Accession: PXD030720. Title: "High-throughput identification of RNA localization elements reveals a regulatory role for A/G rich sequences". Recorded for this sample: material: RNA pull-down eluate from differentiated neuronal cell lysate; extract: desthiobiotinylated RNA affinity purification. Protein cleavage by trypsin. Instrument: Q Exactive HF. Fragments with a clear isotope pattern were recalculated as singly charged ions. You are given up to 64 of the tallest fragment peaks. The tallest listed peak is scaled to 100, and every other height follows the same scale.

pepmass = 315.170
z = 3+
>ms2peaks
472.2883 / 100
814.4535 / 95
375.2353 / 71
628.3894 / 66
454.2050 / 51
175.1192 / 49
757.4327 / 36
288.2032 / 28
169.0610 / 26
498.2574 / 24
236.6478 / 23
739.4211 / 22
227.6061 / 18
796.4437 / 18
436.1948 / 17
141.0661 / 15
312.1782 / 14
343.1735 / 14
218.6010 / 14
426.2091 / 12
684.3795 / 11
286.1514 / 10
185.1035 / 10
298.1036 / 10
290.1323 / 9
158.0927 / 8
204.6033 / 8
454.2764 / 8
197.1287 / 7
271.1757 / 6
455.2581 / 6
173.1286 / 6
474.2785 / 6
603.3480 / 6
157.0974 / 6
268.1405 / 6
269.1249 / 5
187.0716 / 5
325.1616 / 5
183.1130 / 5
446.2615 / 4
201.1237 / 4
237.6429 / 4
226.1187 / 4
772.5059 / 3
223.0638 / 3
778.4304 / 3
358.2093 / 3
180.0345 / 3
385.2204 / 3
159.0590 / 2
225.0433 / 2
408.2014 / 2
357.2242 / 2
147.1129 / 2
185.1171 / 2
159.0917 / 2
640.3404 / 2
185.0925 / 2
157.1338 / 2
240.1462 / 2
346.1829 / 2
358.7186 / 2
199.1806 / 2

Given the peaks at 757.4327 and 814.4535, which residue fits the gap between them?
Observed 57.0208, residue mass 57.0215, matched to glycine (G).

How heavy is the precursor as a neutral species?
The m/z less the proton mass (1.00728), all multiplied by 3, is 942.488 Da.

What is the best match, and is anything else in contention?
1. EGERPSLR (prob. 99%)

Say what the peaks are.
internal PS-CO 157.0974 | y1-NH3 158.0927 | b2-H2O 169.0610 | internal SL-CO 173.1286 | y1 175.1192 | internal SL-H2O 183.1130 | internal PS 185.0925 | b2 187.0716 | internal SL 201.1237 | b4-H2O²⁺ 227.6061 | y4²⁺ 236.6478 | internal ER-H2O 268.1405 | y2-NH3 271.1757 | internal ER 286.1514 | y2 288.2032 | b3-H2O 298.1036 | internal GER-H2O 325.1616 | internal GER 343.1735 | y3-H2O 357.2242 | y3-NH3 358.2093 | y3 375.2353 | b4-H2O 454.2050 | y4-H2O 454.2764 | y4-NH3 455.2581 | y4 472.2883 | y5 628.3894 | y6-H2O 739.4211 | y6 757.4327 | y7-H2O 796.4437 | y7 814.4535

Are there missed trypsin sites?
Missed sites: 0.